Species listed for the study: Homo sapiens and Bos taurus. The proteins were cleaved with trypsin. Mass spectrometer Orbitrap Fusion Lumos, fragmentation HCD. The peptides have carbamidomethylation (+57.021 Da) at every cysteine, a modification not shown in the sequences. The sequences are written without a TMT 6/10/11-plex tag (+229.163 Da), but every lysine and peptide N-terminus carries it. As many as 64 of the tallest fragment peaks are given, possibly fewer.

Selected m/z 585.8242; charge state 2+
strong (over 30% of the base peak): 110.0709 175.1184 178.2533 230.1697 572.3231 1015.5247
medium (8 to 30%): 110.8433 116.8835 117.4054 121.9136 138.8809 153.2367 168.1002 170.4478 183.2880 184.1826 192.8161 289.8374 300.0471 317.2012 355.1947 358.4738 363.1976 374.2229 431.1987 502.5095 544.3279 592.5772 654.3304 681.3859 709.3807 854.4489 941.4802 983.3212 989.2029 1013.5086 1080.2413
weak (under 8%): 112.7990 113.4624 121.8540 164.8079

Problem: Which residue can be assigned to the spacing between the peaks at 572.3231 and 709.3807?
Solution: They sit 137.0576 apart, and that matches histidine (H) (residue mass 137.0589).

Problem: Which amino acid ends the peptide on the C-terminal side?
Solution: Arginine (R).

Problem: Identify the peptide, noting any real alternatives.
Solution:
* SGPTHVSTR [99%]

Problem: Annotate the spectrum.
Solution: 110.0709 imm(H) | 175.1184 y1 | 230.1697 tag ion | 317.2012 b1 | 355.1947 b5^2 | 363.1976 y3 | 374.2229 b2 | 544.3279 a4 | 572.3231 b4 | 681.3859 a5 | 709.3807 b5 | 854.4489 y8

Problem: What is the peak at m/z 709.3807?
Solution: Peak at m/z 709.3807, assigned b5: the first 5 residues (SGPTH), charge 1+.

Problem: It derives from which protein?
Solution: Chromatin assembly factor 1 subunit A (CHAF1A, Q13111, Homo sapiens), residues 520 to 528.

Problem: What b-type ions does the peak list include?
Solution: b1, b2, b4 and b5.